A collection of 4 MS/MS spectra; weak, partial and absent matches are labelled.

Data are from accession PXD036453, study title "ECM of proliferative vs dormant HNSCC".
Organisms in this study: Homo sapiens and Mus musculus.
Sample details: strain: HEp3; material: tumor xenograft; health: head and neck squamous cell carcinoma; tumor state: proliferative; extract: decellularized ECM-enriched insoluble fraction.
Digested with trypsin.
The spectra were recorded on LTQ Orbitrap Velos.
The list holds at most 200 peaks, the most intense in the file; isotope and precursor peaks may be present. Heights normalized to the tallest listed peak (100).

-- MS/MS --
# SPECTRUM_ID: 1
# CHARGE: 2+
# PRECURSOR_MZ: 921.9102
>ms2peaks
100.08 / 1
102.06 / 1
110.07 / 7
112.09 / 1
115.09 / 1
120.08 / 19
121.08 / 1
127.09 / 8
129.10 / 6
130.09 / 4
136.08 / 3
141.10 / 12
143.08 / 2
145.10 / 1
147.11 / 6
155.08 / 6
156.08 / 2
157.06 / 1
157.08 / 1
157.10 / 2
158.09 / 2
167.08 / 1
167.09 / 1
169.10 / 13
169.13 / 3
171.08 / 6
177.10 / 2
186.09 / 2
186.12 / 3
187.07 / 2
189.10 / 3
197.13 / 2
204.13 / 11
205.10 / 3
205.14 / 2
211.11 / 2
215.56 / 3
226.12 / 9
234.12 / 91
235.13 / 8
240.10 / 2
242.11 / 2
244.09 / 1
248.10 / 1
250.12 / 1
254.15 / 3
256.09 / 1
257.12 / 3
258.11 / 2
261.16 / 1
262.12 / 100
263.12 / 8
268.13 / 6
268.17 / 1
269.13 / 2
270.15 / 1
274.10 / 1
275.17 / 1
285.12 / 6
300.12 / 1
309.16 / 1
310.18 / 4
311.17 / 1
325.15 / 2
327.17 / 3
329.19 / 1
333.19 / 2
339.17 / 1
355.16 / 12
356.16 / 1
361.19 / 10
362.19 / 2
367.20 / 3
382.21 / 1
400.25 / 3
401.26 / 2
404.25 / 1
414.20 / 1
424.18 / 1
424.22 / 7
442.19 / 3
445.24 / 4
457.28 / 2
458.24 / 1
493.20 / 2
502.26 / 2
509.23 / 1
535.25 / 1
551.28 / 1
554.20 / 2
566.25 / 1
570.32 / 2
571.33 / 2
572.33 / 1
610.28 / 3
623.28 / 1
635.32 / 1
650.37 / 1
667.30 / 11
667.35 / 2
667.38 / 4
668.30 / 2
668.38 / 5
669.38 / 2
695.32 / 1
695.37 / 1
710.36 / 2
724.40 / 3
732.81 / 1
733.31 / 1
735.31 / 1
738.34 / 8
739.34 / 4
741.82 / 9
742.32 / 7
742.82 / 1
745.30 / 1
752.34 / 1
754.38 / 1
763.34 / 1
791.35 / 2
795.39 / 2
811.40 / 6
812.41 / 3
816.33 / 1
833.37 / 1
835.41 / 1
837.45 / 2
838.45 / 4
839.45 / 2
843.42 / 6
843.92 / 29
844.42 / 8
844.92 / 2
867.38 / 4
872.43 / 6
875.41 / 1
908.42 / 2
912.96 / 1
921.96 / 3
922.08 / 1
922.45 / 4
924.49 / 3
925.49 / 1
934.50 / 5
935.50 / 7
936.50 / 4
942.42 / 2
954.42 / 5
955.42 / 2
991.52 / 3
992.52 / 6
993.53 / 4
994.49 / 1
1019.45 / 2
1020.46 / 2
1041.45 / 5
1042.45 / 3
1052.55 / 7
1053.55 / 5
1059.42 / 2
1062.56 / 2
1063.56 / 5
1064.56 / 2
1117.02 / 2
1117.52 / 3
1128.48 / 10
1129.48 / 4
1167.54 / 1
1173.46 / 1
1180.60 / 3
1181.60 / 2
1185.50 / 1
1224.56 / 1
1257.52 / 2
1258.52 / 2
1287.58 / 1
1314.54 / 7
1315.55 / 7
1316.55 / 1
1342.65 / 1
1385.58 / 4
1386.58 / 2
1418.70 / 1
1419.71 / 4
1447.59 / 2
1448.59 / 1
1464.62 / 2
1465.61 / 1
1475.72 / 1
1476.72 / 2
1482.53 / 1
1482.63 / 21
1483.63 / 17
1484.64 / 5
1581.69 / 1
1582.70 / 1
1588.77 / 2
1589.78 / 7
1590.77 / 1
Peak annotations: 262.12: b2 | 234.12: a2 | 1482.63: y15 | 120.08: imm F | 1483.63: y15 M+1 | 169.10: internal PA | 355.16: internal PAGE | 141.10: internal PA-CO | 667.30: y6 | 1128.48: y11 | 361.19: b3 | 226.12: internal PAG | 741.82: y15²⁺ | 738.34: y7 | 235.13: a2 M+1 | 263.12: b2 M+1 | 1314.54: y13 | 424.22: y3 | 1315.55: y13 M+1 | 742.32: y15²⁺ M+1 | 129.10: y1-H2O | 147.11: y1 | 1041.45: y10 | 954.42: y9 | 1484.64: y15 M+2 | 1385.58: y14 | 310.18: y2 | 867.38: y8 | 739.34: y7 M+1 | 130.09: y1-NH3 | 1129.48: y11 M+1 | 610.28: y5 | 169.13: internal VP-CO | 442.19: internal PAGES | 136.08: imm Y | 1042.45: y10 M+1 | 258.11: internal AGE | 240.10: internal AGE-H2O | 1257.52: y12 | 668.30: y6 M+1 | 1464.62: y15-H2O | 333.19: a3 | 791.35: y16²⁺ | 1386.58: y14 M+1 | 197.13: internal VP | 955.42: y9 M+1 | 187.07: internal GE | 186.09: internal AGG | 1258.52: y12 M+1 | 362.19: b3 M+1 | 1581.69: y16 | 732.81: y15-H2O²⁺ | 742.82: y15²⁺ M+2 | 244.09: internal EN | 1465.61: y15-H2O M+1 | 1582.70: y16 M+1 | 102.06: imm E | 356.16: internal PAGE M+1 | 535.25: y4-H2O | 733.31: y15-H2O²⁺ M+1 | 274.10: internal GES | 458.24: b4 | 121.08: imm F M+1 | 268.17: internal VPA | 256.09: internal GES-H2O | 1316.55: y13 M+2
Peptide: [Carbamidomethyl]-GFVPAGESSSEAGGENYK
P(correct): 70%
Not ruled out: another sequence or form, 30%

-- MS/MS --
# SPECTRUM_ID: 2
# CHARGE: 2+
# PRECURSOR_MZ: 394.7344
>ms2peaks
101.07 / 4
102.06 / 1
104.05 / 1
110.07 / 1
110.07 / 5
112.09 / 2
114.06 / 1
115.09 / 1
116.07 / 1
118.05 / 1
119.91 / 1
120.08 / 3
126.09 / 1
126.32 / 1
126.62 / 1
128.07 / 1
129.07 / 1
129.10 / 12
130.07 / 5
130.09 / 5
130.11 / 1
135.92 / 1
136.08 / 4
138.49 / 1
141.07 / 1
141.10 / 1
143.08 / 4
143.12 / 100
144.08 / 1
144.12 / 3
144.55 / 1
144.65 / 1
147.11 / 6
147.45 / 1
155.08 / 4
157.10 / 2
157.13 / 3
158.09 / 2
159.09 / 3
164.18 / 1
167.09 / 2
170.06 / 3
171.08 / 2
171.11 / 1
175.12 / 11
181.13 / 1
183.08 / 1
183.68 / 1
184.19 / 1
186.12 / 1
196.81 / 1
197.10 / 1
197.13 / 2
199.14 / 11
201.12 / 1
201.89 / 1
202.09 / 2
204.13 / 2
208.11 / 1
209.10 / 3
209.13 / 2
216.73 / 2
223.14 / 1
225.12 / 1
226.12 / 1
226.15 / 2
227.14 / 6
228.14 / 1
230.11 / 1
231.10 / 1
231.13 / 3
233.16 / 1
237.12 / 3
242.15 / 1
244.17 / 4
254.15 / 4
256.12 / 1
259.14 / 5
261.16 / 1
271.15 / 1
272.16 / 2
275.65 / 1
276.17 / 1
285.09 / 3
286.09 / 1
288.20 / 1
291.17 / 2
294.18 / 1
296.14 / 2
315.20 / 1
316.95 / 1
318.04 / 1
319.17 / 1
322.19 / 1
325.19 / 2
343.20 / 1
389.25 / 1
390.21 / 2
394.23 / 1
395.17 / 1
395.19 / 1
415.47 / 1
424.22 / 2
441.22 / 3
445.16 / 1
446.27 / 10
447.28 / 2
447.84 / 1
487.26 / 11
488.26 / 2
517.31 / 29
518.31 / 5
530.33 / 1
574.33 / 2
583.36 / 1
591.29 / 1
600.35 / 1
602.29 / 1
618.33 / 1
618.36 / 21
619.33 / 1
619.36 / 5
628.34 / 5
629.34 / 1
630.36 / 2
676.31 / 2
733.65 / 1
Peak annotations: 143.12: a1 | 517.31: y5 | 618.36: y6 | 175.12: y1 | 446.27: y4 | 518.31: y5 M+1 | 619.36: y6 M+1 | 259.14: y2-NH3 | 101.07: internal AG-CO | 254.15: b2-H2O | 244.17: a2 | 144.12: a1 M+1 | 272.16: b2 | 158.09: y1-NH3 | 325.19: b3-H2O | 447.28: y4 M+1 | 112.09: imm R-NH3 | 230.11: internal TAG | 242.15: internal AGL | 276.17: y2 | 315.20: a3 | 171.11: b1 | 600.35: y6-H2O | 343.20: b3 | 389.25: y3 | 129.07: internal AG
Peptide: [Carbamidomethyl]-LTAGLTR
P(correct): 90%
PTMs: carbamidomethylation on the N-terminus; Precursor error: -1.2 ppm

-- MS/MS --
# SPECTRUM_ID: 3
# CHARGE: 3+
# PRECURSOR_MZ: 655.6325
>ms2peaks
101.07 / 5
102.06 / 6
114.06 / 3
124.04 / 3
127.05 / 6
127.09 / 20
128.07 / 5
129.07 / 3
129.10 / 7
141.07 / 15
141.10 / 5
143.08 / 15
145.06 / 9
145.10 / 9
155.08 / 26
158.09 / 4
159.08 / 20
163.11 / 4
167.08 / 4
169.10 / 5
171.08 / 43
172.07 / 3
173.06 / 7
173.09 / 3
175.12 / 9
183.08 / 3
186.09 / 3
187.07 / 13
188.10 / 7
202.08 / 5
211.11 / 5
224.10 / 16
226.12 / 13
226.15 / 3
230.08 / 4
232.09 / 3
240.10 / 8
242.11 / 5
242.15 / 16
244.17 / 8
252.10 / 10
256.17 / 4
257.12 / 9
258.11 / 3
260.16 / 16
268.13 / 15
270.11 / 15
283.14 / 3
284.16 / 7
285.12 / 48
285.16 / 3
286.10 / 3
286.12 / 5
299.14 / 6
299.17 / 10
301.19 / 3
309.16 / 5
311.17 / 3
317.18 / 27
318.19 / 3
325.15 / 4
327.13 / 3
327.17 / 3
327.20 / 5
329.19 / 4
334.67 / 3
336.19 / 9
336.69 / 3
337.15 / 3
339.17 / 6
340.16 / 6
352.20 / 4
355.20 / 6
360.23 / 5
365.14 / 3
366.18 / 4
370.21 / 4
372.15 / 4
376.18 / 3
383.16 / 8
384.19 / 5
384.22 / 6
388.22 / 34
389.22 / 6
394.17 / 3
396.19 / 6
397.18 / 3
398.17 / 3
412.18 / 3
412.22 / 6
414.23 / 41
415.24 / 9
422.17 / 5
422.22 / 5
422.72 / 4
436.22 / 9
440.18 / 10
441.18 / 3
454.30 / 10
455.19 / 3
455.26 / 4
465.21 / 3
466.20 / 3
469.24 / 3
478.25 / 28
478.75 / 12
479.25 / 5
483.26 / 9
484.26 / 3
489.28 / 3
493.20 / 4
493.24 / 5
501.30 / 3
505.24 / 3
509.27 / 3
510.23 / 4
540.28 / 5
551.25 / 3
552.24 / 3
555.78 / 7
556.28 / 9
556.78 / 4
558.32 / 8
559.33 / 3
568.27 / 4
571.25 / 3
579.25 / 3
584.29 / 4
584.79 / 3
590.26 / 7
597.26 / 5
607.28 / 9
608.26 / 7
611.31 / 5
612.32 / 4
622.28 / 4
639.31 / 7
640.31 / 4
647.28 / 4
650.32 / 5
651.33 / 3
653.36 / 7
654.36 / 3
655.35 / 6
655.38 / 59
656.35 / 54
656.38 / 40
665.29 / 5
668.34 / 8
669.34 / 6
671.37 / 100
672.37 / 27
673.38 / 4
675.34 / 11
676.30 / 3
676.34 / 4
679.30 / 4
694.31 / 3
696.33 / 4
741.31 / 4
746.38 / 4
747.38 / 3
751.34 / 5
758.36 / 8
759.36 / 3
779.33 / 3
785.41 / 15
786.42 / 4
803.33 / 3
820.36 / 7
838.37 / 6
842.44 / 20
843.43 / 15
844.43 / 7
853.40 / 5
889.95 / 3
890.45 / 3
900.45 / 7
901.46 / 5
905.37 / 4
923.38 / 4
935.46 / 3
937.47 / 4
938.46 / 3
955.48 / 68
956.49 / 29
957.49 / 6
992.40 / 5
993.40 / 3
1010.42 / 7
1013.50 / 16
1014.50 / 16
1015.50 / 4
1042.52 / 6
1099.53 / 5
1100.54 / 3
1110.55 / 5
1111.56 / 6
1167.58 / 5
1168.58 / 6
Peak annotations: 671.37: y7 | 955.48: y10 | 285.12: internal P[Oxidation]GN | 388.22: y4 | 956.49: y10 M+1 | 478.25: y10²⁺ | 672.37: y7 M+1 | 317.18: y3 | 842.44: y9 | 242.15: y2-H2O | 260.16: y2 | 270.11: b3 | 843.43: y9 M+1 | 268.13: internal GPP[Oxidation] | 785.41: y8 | 226.12: internal GPA | 478.75: y10²⁺ M+1 | 440.18: b5 | 252.10: b3-H2O | 299.17: y3-H2O | 336.19: y7²⁺ | 145.06: a2 | 436.22: internal PP[Oxidation]GPA | 383.16: b4 | 558.32: y6 | 240.10: internal GSP[Oxidation]-H2O | 844.43: y9 M+2 | 1010.42: b12 | 129.10: y1-H2O | 284.16: internal P[Oxidation]GI | 173.06: b2 | 590.26: b7-H2O | 608.26: b7 | 412.22: internal P[Oxidation]GIAG | 355.20: internal P[Oxidation]GIA | 957.49: y10 M+2 | 339.17: internal P[Oxidation]GPA | 340.16: internal PAGN | 396.19: internal P[Oxidation]GPAG | 1042.52: y11 | 389.22: y4 M+1 | 493.24: internal PP[Oxidation]GPAG | 422.17: b5-H2O | 992.40: b12-H2O | 286.12: internal P[Oxidation]GN M+1 | 751.34: a9 | 242.11: a3 | 1099.53: y12 | 479.25: y10²⁺ M+2 | 665.29: b8 | 568.27: internal P[Oxidation]GNP[Oxidation]GI | 510.23: internal P[Oxidation]GPAGN | 923.38: b11 | 905.37: b11-H2O | 372.15: internal SP[Oxidation]GN | 325.15: internal GPP[Oxidation]G | 647.28: b8-H2O | 673.38: y7 M+2 | 786.42: y8 M+1 | 370.21: y4-H2O | 283.14: internal GPAG | 441.18: b5 M+1 | 258.11: internal GSP[Oxidation] | 365.14: b4-H2O | 318.19: y3 M+1 | 455.19: internal P[Oxidation]GNP[Oxidation]G | 232.09: internal SGS | 559.33: y6 M+1 | 779.33: b9 | 501.30: y5 | 398.17: internal P[Oxidation]GNP[Oxidation] | 336.69: y7²⁺ M+1 | 412.18: a5 | 938.46: y10-NH3 | 1100.54: y12 M+1
Peptide: DGPP[Oxidation]GPAGNSGSP[Oxidation]GNP[Oxidation]GIAGP[Oxidation]K
P(correct): 40%
Not ruled out: another sequence or form, 60%

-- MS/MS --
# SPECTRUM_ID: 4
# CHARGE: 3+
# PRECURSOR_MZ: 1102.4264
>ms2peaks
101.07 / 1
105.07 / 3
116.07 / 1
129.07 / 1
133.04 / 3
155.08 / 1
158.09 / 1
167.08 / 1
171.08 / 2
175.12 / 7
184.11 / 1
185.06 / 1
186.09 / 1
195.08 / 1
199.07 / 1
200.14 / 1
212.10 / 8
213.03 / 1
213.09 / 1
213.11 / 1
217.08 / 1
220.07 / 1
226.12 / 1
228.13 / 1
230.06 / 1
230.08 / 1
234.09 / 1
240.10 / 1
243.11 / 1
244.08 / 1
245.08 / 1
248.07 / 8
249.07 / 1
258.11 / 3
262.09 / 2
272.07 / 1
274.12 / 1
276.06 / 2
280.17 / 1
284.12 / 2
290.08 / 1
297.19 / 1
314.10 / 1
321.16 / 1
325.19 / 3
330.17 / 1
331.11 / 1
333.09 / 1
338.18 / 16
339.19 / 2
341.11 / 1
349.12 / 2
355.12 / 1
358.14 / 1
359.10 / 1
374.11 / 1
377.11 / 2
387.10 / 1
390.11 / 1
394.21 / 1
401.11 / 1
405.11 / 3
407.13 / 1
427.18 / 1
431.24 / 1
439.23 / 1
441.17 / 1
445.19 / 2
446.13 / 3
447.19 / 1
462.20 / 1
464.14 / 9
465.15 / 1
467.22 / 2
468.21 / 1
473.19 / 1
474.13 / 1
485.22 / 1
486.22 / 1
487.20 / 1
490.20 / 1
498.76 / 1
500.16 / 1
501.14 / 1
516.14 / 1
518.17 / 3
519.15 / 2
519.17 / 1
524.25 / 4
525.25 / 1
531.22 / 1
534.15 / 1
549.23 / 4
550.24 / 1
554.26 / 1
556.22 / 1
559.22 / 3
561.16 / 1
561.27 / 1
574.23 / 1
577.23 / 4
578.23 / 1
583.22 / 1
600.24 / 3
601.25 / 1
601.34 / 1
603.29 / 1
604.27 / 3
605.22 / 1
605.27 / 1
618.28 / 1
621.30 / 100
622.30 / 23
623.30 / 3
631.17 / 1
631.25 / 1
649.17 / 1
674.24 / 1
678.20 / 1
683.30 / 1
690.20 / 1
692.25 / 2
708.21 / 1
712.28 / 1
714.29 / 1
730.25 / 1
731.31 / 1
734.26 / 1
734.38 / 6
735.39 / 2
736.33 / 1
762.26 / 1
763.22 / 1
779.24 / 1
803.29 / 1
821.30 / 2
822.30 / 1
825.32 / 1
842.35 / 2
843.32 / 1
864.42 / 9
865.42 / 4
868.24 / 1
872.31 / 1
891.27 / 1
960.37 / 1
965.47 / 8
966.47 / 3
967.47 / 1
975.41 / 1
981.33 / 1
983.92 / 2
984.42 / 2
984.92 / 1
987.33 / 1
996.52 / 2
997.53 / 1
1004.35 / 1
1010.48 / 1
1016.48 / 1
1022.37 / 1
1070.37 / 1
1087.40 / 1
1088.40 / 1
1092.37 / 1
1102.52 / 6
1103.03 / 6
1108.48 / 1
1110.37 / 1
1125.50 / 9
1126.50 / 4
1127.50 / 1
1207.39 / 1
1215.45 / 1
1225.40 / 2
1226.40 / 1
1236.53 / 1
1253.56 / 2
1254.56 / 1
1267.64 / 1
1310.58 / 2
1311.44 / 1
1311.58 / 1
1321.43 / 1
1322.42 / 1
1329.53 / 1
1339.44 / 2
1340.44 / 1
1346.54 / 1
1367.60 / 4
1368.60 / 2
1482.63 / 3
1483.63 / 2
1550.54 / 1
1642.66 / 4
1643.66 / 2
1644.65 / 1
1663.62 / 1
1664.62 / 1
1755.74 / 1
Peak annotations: none made
Peptide: no confident match